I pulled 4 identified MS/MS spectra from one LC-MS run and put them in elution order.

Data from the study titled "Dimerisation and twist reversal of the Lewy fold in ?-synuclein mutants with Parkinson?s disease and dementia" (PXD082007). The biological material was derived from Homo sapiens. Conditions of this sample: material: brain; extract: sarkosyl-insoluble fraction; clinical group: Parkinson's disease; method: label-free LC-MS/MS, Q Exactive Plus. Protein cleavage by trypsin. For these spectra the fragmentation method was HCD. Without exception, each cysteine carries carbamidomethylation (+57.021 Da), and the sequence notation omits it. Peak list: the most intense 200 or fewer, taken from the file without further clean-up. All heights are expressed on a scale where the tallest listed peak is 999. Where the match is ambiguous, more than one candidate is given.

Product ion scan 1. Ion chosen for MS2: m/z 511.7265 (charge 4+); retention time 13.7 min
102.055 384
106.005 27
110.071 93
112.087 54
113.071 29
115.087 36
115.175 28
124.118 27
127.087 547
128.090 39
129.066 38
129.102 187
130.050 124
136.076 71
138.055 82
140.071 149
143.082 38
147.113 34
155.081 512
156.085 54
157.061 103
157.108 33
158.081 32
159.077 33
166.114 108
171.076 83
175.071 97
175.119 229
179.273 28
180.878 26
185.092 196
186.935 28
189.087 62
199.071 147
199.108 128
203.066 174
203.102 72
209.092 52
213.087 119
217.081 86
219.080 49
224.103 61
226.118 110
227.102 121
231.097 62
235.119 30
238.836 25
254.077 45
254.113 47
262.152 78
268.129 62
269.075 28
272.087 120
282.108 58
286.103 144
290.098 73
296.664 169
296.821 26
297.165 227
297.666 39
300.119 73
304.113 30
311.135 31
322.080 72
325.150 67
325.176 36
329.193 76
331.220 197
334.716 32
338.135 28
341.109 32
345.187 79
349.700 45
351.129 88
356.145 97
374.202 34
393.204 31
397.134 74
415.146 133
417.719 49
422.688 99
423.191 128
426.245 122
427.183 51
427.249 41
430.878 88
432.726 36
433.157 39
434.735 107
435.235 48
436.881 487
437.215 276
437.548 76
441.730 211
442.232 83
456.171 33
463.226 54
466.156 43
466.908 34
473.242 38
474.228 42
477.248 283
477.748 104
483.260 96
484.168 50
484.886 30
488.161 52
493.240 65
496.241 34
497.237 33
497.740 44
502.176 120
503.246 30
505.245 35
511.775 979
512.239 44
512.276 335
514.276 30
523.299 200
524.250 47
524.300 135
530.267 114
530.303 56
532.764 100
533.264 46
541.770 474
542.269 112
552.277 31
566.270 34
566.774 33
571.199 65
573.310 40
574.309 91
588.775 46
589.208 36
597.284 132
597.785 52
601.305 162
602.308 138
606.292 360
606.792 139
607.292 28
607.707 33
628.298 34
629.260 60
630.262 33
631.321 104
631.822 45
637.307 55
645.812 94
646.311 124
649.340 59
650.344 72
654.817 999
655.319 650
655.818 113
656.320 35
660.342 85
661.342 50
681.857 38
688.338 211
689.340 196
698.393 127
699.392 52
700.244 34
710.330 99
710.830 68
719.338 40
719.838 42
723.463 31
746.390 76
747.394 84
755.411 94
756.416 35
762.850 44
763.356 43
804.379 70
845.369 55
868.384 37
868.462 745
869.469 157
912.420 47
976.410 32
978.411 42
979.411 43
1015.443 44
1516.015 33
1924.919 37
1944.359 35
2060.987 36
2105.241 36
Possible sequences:
1. ETSDSSEPEEAPHTTDRR, 99%
Cleavages seen: 12 of 17
Precursor neutral mass: 2042.877 Da
Peak labels:
* 102.055 = a1
* 110.071 = imm(H)
* 112.087 = imm(R-NH3)
* 157.108 = y1-H2O
* 166.114 = y2++
* 175.119 = y1
* 203.102 = a2
* 213.087 = b2-H2O
* 231.097 = b2
* 272.087 = int(SDS-H2O)
* 286.103 = int(TSD-H2O)
* 290.098 = int(SDS)
* 300.119 = b3-H2O
* 304.113 = int(TSD)
* 331.220 = y2
* 338.135 = int(EPE-H2O)
* 356.145 = int(EPE)
* 393.204 = y6++
* 415.146 = b4-H2O
* 427.183 = int(PEEA)
* 432.726 = y7-H2O++
* 433.157 = b4
* 436.881 = y11+++
* 437.215 = int(PHTT)
* 441.730 = y7++
* 442.232 = y7++ M+1
* 474.228 = int(TTDR)
* 477.248 = y8++
* 477.748 = y8++ M+1
* 502.176 = b5-H2O
* 530.267 = y4-NH3
* 532.764 = y9-H2O++
* 533.264 = y9-H2O++ M+1
* 541.770 = y9++
* 542.269 = y9++ M+1
* 589.208 = b6-H2O
* 597.284 = y10-H2O++
* 597.785 = y10-H2O++ M+1
* 606.292 = y10++
* 606.792 = y10++ M+1
* 607.292 = y10++ M+2
* 631.321 = y5-NH3
* 645.812 = y11-H2O++
* 646.311 = y11-NH3++
* 654.817 = y11++
* 655.319 = y11++ M+1
* 655.818 = y11++ M+2
* 656.320 = y11++ M+3
* 710.330 = y12-H2O++
* 710.830 = y12-H2O++ M+1
* 719.338 = y12++
* 719.838 = y12++ M+1
* 762.850 = y13++
* 763.356 = y13++ M+1

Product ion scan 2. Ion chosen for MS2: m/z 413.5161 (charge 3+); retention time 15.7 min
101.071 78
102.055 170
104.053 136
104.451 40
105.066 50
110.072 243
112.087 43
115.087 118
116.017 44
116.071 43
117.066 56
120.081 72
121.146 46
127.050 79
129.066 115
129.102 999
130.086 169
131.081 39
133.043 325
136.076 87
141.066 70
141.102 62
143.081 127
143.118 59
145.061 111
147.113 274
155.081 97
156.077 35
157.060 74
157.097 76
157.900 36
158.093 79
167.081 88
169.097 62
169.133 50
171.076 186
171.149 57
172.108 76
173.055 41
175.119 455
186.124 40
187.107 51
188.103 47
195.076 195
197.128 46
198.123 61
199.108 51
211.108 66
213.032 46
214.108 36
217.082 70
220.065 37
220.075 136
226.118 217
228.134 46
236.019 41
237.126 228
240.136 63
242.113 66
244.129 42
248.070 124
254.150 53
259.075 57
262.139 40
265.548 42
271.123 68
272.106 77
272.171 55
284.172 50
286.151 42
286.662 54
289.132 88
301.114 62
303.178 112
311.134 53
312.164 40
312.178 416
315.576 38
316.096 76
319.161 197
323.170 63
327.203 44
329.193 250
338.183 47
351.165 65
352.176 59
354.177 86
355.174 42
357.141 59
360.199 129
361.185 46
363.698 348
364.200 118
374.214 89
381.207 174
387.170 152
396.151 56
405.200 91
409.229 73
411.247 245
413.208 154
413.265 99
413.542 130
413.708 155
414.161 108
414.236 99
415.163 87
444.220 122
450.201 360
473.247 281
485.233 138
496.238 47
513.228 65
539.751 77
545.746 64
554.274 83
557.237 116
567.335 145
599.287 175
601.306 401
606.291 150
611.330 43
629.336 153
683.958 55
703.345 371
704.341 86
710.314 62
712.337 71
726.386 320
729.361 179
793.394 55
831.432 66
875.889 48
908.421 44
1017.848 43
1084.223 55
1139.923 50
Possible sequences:
1. CSCKPGVMGDK, 99%
Cleavages seen: 9 of 10
Precursor neutral mass: 1237.526 Da
Peak labels:
* 104.053 = imm(M)
* 129.102 = y1-H2O
* 130.086 = y1-NH3
* 133.043 = a1
* 147.113 = y1
* 220.075 = a2
* 244.129 = y2-H2O
* 248.070 = b2
* 262.139 = y2
* 319.161 = y3
* 352.176 = y7++
* 450.201 = y4
* 496.238 = y9++
* 539.751 = y10++
* 606.291 = y6
* 703.345 = y7
* 831.432 = y8

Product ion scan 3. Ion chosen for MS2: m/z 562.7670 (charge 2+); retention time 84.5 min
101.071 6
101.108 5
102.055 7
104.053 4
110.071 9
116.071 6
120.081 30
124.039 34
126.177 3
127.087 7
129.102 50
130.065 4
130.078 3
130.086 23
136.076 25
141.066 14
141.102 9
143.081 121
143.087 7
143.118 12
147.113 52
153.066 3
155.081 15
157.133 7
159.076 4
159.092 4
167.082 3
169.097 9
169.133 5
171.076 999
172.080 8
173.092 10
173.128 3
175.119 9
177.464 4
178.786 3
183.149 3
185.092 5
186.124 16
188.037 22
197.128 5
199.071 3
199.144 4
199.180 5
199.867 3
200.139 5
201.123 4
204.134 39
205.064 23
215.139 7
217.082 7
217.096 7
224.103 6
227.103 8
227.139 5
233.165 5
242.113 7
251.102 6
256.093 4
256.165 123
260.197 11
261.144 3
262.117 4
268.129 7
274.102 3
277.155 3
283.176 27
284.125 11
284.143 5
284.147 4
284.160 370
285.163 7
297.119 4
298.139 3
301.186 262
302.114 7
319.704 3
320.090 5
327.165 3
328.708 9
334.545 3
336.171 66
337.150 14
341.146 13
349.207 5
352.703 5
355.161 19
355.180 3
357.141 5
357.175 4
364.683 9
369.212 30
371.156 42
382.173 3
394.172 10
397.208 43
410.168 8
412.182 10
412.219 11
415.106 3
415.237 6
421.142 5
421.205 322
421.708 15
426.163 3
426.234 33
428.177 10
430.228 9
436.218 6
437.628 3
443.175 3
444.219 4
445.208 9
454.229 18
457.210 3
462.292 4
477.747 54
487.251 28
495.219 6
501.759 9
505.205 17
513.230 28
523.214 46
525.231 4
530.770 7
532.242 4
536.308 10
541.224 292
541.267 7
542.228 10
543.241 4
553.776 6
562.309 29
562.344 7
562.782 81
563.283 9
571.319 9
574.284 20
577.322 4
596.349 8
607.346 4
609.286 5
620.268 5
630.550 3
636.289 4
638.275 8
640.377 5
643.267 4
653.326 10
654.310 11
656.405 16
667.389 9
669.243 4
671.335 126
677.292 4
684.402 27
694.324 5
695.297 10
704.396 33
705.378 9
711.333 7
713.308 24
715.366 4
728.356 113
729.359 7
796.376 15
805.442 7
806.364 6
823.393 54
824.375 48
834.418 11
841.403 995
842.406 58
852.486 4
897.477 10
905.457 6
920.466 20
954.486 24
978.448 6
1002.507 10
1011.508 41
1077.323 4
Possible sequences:
1. GM(ox)DTPAFELK, 90%
Cleavages seen: 7 of 9
Precursor neutral mass: 1123.519 Da
Peak labels:
* 101.108 = imm(K)
* 102.055 = imm(E)
* 104.053 = imm(M)
* 120.081 = imm(F)
* 129.102 = y1-H2O
* 130.086 = y1-NH3
* 141.066 = b2-CH4SO
* 147.113 = y1
* 205.064 = b2
* 256.093 = b3-CH4SO
* 260.197 = y2
* 320.090 = b3
* 352.703 = y6++
* 357.141 = b4-CH4SO
* 421.142 = b4
* 525.231 = b6-CH4SO
* 530.770 = parent-CH4SO++
* 536.308 = y4
* 607.346 = y5
* 704.396 = y6
* 805.442 = y7
* 920.466 = y8

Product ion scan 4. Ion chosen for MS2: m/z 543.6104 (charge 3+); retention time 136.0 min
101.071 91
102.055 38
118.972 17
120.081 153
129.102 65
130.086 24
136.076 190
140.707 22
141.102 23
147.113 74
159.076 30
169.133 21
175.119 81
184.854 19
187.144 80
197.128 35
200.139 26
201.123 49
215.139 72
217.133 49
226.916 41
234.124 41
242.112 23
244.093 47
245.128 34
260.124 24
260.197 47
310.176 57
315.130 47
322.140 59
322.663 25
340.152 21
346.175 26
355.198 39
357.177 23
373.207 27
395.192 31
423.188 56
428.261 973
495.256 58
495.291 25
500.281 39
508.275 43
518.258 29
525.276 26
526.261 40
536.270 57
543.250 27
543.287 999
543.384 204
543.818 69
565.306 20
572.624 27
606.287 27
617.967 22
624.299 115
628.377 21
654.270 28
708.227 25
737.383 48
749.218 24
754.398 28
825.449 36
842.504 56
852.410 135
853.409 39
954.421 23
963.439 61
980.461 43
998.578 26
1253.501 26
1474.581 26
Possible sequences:
1. ITSAYLQDIENAYK, 99%
Cleavages seen: 10 of 13
Precursor neutral mass: 1627.809 Da
Peak labels:
* 101.071 = imm(Q)
* 102.055 = imm(E)
* 129.102 = y1-H2O
* 130.086 = y1-NH3
* 136.076 = imm(Y)
* 147.113 = y1
* 187.144 = a2
* 197.128 = b2-H2O
* 215.139 = b2
* 242.112 = int(TSA-H2O)
* 260.124 = int(TSA)
* 310.176 = y2
* 315.130 = int(ENA)
* 322.140 = int(SAY)
* 355.198 = b4-H2O
* 357.177 = int(LQD)
* 373.207 = b4
* 423.188 = int(TSAY)
* 495.256 = y4
* 508.275 = a5
* 518.258 = b5-H2O
* 536.270 = b5
* 606.287 = y5-H2O
* 624.299 = y5
* 737.383 = y6
* 852.410 = y7
* 853.409 = y7 M+1
* 963.439 = y8-NH3
* 980.461 = y8